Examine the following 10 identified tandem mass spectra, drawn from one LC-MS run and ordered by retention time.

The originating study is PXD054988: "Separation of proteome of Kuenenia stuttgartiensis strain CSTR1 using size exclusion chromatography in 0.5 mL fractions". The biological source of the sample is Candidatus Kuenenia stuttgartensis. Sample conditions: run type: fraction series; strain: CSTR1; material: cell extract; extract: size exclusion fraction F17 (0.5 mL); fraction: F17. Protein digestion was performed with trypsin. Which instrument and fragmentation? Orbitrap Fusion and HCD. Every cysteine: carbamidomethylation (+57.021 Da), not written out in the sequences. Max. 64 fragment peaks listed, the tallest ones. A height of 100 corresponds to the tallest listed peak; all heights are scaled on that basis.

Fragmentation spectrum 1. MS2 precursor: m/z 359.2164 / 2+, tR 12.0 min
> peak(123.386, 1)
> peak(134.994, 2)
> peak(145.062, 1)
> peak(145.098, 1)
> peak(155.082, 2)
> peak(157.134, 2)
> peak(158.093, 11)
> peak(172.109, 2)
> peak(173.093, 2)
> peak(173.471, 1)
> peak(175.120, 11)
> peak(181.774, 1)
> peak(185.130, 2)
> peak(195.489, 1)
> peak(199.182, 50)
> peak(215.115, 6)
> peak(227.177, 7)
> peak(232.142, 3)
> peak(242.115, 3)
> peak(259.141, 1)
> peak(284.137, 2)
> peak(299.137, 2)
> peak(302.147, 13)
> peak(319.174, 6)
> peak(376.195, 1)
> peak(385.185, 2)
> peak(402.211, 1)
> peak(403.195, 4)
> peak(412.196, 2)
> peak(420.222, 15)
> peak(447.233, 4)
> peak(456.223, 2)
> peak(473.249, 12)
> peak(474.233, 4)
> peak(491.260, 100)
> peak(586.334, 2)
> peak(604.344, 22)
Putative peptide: IIATSGR (prob. 99%)
Chemical formula: C30H56N10O10
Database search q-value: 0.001
Labelled peaks: {"y5": 491.260, "a2": 199.182, "y6": 604.344, "y4": 420.222, "y3-17": 302.147, "y5-18": 473.249, "y1": 175.120, "y1-17": 158.093, "b2": 227.177, "y2-17": 215.115, "y3": 319.174, "y5-17": 474.233, "y4-17": 403.195, "y2": 232.142, "internal-IA": 185.130, "internal-AT": 173.093, "y6-18": 586.334, "internal-AT-18": 155.082, "internal-IA-28": 157.134, "internal-AT-28": 145.098, "y4-18": 402.211, "internal-SG": 145.062}

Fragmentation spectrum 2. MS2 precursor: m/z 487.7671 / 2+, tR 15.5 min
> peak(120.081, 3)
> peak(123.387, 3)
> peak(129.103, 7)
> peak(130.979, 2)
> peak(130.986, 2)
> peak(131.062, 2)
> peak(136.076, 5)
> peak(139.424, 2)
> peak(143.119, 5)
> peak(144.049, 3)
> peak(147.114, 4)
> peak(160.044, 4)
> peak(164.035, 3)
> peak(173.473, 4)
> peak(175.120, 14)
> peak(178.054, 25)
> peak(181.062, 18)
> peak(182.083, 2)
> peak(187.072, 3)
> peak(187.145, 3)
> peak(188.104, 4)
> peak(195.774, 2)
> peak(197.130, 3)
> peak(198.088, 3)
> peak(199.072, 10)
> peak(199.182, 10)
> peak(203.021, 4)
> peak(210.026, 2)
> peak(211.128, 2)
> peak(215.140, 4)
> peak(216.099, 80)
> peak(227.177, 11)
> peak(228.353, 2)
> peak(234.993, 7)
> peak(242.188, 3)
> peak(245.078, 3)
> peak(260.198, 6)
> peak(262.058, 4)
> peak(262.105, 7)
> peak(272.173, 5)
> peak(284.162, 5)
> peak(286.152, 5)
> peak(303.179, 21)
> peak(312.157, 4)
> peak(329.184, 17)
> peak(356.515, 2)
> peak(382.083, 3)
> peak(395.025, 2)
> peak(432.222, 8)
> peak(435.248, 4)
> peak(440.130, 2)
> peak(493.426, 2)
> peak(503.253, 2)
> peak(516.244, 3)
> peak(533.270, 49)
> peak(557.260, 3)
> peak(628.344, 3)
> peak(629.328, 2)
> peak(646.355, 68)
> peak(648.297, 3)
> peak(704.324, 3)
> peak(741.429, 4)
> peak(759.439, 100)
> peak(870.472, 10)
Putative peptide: SQLLTEQR (prob. 99%)
Chemical formula: C40H71N13O15
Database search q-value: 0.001
Labelled peaks: {"y6": 759.439, "b2": 216.099, "y5": 646.355, "y4": 533.270, "y2": 303.179, "b3": 329.184, "y1": 175.120, "internal-LL": 227.177, "b2-17": 199.072, "y7-17": 870.472, "internal-LL-28": 199.182, "y3": 432.222, "y2-17": 286.152, "internal-LT": 215.140, "a2": 188.104, "y7-18(2+)": 435.248, "b3-17": 312.157, "y6-18": 741.429, "b2-18": 198.088, "y5-18": 628.344, "y4-17": 516.244, "internal-LT-18": 197.130, "internal-LT-28": 187.145, "y5-17": 629.328}

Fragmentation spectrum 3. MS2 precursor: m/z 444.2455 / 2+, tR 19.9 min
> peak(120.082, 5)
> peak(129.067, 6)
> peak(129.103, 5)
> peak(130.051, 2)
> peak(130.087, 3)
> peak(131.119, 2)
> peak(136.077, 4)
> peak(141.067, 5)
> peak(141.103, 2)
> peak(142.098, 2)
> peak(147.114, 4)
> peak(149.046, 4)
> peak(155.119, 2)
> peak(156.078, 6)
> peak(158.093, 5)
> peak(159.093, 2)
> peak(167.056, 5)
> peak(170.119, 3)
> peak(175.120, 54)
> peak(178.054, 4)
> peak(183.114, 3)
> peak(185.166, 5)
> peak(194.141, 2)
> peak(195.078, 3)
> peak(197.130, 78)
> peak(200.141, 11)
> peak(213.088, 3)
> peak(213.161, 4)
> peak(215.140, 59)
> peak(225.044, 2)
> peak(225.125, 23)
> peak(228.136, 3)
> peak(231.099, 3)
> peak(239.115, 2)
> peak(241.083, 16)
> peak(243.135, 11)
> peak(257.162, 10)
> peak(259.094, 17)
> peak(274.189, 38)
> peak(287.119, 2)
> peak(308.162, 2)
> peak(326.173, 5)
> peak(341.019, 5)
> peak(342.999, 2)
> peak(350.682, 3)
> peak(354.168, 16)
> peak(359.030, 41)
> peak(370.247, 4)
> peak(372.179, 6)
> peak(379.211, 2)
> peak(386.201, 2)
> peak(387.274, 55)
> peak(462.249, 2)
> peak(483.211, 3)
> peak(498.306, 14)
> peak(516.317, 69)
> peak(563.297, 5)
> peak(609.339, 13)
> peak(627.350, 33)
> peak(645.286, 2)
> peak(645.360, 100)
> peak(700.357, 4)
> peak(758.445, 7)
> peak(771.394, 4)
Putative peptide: ELEELVR (prob. 99%)
Chemical formula: C38H66N10O14
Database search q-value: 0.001
Labelled peaks: {"y5": 645.360, "y4": 516.317, "a2": 215.140, "y3": 387.274, "y1": 175.120, "y2": 274.189, "y5-18": 627.350, "b2-18": 225.125, "internal-EE": 259.094, "internal-EE-18": 241.083, "b3-18": 354.168, "y4-18": 498.306, "b2": 243.135, "y2-17": 257.162, "y6": 758.445, "b3": 372.179, "internal-LV-28": 185.166, "y1-17": 158.093, "y3-17": 370.247, "internal-LV": 213.161, "b4-18": 483.211, "internal-EE-28": 231.099}

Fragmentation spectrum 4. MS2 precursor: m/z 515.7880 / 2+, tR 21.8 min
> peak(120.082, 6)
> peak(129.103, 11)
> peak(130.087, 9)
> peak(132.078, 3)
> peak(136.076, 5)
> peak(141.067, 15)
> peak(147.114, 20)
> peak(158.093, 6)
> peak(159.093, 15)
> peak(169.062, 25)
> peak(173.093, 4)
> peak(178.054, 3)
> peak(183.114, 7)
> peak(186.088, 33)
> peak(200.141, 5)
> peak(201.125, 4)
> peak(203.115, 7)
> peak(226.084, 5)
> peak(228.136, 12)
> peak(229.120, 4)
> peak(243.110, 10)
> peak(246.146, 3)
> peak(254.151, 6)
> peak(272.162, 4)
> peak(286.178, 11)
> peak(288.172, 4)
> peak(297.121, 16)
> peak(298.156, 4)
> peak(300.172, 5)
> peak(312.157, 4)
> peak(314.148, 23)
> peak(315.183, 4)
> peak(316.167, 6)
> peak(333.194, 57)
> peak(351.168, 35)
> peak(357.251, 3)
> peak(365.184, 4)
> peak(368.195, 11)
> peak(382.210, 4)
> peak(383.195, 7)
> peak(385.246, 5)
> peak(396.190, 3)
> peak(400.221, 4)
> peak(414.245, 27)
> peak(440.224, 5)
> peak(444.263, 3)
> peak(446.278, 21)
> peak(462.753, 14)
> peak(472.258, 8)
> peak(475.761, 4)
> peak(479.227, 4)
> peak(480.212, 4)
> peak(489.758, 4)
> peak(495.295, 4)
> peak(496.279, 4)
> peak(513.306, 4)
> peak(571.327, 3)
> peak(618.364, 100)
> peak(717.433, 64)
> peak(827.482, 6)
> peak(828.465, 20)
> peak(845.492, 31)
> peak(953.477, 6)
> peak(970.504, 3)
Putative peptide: ANQVTALWK (prob. 99%)
Chemical formula: C47H75N13O13
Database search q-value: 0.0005
Labelled peaks: {"y5": 618.364, "y6": 717.433, "y2": 333.194, "b2": 186.088, "y7": 845.492, "y7-18(2+)": 414.245, "b2-17": 169.062, "b3": 314.148, "y3": 446.278, "y1": 147.114, "y7-17": 828.465, "b3-17": 297.121, "imm W": 159.093, "internal-QV": 228.136, "internal-TAL": 286.178, "y1-18": 129.103, "internal-NQ": 243.110, "y1-17": 130.087, "internal-TALW": 472.258, "internal-VT-18": 183.114, "internal-VTA-18": 254.151, "a2": 158.093, "y2-17": 316.167, "y7-18": 827.482, "internal-QV-28": 200.141, "internal-VTAL": 385.246, "internal-LW": 300.172, "y2-18": 315.183, "internal-TA": 173.093, "internal-QVTA": 400.221, "internal-VTA": 272.162, "internal-VT": 201.125, "b4-17": 396.190}

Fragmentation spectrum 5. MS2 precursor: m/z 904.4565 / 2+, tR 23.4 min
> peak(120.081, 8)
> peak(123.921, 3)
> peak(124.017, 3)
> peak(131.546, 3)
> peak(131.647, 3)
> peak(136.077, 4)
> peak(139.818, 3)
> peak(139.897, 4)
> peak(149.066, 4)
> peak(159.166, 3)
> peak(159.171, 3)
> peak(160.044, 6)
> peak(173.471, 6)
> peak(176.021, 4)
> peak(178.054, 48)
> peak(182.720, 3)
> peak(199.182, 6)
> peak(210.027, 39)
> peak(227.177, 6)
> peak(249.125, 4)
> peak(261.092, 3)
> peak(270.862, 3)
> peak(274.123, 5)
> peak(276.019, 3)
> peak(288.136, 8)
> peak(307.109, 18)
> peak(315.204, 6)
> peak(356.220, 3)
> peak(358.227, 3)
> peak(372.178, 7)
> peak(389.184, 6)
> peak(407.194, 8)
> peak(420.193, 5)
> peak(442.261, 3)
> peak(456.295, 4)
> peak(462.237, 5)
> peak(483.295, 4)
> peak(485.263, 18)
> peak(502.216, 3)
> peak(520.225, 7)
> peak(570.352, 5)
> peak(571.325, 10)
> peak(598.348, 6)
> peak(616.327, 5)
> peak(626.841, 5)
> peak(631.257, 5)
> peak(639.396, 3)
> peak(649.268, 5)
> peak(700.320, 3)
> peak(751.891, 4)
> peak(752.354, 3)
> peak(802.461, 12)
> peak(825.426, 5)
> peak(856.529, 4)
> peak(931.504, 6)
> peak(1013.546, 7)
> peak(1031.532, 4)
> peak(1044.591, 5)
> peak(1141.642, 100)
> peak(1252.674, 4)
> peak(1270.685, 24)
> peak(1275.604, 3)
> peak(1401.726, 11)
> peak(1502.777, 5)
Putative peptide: GTFTMEPLEYRPAPAK (prob. 99%)
Chemical formula: C82H126N20O24S
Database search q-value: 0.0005
Labelled peaks: {"y10": 1141.642, "y11": 1270.685, "y7": 802.461, "y12": 1401.726, "y10(2+)": 571.325, "imm F": 120.081, "b4": 407.194, "b3-18": 288.136, "b5-18": 520.225, "b4-18": 389.184, "y3": 315.204, "y8": 931.504, "b6-18": 649.268, "y13": 1502.777, "y9": 1044.591, "y14(2+)": 825.426, "y11-18(2+)": 626.841, "internal-TF": 249.125, "y11-18": 1252.674, "y13(2+)": 751.891, "imm Y": 136.077, "y5": 483.295, "y6": 639.396, "internal-ME": 261.092}

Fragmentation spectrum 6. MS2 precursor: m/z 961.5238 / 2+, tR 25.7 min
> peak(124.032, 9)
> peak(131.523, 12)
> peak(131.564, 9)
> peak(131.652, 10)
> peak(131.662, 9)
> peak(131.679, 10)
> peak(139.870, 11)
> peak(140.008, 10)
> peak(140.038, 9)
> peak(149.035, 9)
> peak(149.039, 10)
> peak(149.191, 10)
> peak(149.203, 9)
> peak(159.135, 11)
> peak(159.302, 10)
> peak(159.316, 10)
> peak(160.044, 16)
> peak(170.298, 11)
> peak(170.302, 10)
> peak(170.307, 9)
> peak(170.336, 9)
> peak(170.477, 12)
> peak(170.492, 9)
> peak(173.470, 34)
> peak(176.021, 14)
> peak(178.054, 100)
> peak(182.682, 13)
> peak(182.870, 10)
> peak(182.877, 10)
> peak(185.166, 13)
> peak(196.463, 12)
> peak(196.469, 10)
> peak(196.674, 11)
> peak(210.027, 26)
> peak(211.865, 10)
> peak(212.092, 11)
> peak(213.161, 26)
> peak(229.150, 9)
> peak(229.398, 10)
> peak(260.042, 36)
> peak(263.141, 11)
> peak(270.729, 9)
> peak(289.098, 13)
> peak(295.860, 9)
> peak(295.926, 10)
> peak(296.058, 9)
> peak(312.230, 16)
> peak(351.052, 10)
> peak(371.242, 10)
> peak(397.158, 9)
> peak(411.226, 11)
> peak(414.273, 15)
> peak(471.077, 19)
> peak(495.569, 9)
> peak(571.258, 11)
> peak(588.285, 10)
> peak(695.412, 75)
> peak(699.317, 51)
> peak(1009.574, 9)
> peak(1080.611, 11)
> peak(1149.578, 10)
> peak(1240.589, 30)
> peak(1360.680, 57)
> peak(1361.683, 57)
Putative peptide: VIVVDCGVASNIPPSPGLK (prob. 90%)
Chemical formula: C85H144N22O26S
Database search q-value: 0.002
Labelled peaks: {"y7": 695.412, "b2": 213.161, "b3": 312.230, "y4": 414.273, "a2": 185.166, "y11": 1080.611, "y10": 1009.574}

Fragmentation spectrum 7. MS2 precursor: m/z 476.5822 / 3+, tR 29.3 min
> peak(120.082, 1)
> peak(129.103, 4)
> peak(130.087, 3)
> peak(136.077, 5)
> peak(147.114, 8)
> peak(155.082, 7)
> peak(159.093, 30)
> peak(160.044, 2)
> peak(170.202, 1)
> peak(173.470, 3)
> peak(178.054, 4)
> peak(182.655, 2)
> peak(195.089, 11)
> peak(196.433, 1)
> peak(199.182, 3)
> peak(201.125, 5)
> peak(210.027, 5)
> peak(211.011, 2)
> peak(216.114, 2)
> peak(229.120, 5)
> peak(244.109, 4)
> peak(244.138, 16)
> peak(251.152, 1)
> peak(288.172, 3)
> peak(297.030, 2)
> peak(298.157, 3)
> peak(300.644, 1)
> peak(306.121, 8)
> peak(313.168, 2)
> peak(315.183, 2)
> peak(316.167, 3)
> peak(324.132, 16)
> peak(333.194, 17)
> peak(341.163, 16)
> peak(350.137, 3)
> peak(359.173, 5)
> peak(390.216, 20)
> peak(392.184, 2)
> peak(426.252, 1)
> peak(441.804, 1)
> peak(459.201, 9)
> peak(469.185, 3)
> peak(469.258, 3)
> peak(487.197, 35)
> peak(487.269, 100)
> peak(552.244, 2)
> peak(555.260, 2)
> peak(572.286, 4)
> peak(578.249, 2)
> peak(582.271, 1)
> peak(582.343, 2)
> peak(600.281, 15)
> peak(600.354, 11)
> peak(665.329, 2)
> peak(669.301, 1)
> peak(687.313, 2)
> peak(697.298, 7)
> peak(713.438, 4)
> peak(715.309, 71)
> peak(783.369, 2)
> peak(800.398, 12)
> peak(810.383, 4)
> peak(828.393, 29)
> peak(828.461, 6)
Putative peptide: HGEYLDLLPGWK (prob. 99%)
Chemical formula: C68H98N16O18
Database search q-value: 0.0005
Labelled peaks: {"y4": 487.269, "b6": 715.309, "b4": 487.197, "imm W": 159.093, "b7": 828.393, "y3": 390.216, "y2": 333.194, "y4(2+)": 244.138, "internal-PGW": 341.163, "b3": 324.132, "b5": 600.281, "a7": 800.398, "b2": 195.089, "y5": 600.354, "a4": 459.201, "b3-18": 306.121, "y1": 147.114, "b6-18": 697.298, "internal-PG": 155.082, "y7": 828.461, "internal-LD-28": 201.125, "internal-LD": 229.120, "imm Y": 136.077, "y1-18": 129.103, "y6": 713.438, "b7-18": 810.383, "internal-GW": 244.109, "a5": 572.286, "y2-17": 316.167, "internal-GEY": 350.137, "y4-18": 469.258, "y1-17": 130.087, "b4-18": 469.185, "internal-GW-28": 216.114, "a6": 687.313, "internal-YLD": 392.184, "y2-18": 315.183, "b5(2+)": 300.644, "b5-18": 582.271}

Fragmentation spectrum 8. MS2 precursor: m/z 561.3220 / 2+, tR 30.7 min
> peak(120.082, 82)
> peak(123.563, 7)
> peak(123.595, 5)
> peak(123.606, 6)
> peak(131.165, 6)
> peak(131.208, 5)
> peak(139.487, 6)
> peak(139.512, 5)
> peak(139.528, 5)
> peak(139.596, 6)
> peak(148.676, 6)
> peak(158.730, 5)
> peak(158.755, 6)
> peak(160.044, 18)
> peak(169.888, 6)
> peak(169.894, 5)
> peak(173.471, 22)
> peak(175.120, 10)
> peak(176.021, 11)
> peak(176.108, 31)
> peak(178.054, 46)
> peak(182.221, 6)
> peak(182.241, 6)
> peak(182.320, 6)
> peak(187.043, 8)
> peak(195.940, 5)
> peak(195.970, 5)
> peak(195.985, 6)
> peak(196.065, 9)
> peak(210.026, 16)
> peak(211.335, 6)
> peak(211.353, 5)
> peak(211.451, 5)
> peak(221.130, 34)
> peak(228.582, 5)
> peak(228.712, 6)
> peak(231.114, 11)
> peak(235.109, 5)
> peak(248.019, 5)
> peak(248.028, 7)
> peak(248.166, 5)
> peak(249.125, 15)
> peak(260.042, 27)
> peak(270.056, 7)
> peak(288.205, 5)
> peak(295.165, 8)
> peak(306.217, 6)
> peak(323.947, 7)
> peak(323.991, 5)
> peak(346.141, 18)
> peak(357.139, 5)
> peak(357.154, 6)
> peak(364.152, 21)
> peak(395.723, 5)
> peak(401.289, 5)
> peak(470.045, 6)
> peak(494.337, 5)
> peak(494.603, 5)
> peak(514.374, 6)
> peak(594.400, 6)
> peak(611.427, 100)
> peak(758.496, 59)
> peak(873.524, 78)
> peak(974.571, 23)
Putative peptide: FTDFPLLIR (prob. 99%)
Chemical formula: C55H84N12O13
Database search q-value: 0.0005
Labelled peaks: {"y5": 611.427, "imm F": 120.082, "y7": 873.524, "y6": 758.496, "a2": 221.130, "y8": 974.571, "b3": 364.152, "b3-18": 346.141, "b2": 249.125, "b2-18": 231.114, "y1": 175.120, "y4": 514.374, "y5(2+)": 306.217, "y5-17": 594.400, "y2": 288.205, "y3": 401.289}

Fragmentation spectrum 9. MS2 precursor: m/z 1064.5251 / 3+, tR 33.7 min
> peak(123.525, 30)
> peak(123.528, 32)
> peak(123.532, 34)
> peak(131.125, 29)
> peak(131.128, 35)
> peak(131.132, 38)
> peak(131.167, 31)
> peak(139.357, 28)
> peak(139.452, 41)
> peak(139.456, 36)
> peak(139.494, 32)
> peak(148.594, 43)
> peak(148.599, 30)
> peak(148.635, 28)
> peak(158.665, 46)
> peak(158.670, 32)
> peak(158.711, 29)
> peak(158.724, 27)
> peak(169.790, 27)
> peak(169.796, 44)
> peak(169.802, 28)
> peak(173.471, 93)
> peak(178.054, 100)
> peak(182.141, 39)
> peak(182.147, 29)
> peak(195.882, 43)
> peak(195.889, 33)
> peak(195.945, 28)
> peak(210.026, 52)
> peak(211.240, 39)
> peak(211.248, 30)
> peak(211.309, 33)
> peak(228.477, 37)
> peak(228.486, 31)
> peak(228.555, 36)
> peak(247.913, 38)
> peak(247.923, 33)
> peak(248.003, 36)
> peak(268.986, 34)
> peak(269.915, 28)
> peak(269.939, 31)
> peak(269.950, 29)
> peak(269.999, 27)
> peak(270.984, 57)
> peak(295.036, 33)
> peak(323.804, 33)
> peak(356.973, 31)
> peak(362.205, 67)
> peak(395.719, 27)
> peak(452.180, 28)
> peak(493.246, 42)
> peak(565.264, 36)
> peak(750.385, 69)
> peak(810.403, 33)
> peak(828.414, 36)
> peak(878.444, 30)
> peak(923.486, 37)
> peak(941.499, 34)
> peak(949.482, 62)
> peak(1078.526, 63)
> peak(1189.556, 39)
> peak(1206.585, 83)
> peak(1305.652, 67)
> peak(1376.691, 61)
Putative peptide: QQETIDLIASENICSLAVQEAQGSLMTNK (prob. 90%)
Chemical formula: C132H223N37O50S2
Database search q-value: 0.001
Labelled peaks: {"y11": 1206.585, "y7": 750.385, "y3": 362.205, "y12": 1305.652, "y10": 1078.526, "y9": 949.482, "y13": 1376.691, "y4": 493.246, "y11-17": 1189.556, "b8-18": 923.486, "b7": 828.414, "b8": 941.499, "b7-18": 810.403, "y8": 878.444}

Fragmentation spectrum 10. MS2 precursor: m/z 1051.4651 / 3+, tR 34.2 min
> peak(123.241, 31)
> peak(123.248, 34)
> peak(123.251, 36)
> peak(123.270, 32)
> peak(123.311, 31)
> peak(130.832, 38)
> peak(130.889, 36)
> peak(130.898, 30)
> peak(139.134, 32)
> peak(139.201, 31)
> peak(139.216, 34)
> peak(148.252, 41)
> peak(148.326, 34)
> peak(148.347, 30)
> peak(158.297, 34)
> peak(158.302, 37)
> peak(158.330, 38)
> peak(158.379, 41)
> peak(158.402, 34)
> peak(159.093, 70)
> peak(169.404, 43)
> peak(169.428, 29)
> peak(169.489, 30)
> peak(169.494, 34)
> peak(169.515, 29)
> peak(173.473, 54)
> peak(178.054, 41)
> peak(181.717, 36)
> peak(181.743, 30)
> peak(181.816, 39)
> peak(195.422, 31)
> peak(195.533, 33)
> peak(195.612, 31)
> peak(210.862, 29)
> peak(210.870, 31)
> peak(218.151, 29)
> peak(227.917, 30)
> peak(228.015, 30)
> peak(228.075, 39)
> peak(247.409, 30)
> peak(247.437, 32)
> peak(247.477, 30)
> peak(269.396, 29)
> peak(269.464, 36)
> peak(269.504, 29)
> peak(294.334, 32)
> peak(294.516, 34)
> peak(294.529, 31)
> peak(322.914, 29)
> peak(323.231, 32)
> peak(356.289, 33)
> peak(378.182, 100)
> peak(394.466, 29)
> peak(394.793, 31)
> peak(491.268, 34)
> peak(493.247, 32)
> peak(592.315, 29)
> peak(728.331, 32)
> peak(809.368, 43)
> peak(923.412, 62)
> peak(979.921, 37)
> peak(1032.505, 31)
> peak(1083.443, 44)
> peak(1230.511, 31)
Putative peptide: ESDLGFQGVVYPVWTEDFCNGCTLCAK (prob. 90%)
Chemical formula: C138H202N34O45S3
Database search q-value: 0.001
Labelled peaks: {"y3": 378.182, "imm W": 159.093, "y8": 923.412, "y9": 1083.443, "y7": 809.368, "y4": 491.268, "internal-PVWTED": 728.331, "y10": 1230.511, "b10": 1032.505, "y5": 592.315, "y2": 218.151}